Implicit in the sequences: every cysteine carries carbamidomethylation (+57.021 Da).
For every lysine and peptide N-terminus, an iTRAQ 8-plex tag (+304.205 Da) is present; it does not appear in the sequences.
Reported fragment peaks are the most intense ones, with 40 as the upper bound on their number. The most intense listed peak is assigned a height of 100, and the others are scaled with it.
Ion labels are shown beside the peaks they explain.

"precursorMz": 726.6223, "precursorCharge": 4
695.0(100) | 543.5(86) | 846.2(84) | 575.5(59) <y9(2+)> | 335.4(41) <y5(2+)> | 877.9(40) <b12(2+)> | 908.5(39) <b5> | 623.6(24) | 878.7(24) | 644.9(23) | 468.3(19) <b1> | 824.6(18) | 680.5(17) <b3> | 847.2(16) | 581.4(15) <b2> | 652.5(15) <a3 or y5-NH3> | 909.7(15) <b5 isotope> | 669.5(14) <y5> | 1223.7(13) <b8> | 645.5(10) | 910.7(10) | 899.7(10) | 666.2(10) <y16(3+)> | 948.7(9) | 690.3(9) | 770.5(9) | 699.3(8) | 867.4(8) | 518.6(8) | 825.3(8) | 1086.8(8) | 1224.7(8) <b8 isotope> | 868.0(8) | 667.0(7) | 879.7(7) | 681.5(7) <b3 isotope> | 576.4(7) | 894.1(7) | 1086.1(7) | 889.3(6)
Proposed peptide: YLVLDEADRM(ox)LDM(ox)GFEPQIRR (high)
PTMs: oxidation on M10 and oxidation on M13 | Calculated mass: 2902.4624 Da | Intensity explained: 37% | Bonds covered: 7 of 20 | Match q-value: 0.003

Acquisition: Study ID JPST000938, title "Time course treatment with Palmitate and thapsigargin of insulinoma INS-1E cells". Taxonomy: Rattus rattus. Sample conditions: material: INS-1E insulinoma cells; strain: INS-1E. The digestion used trypsin. MS/MS on LTQ Orbitrap Velos, fragmentation by CID. Expect fragment mass errors of up to 0.5 m/z.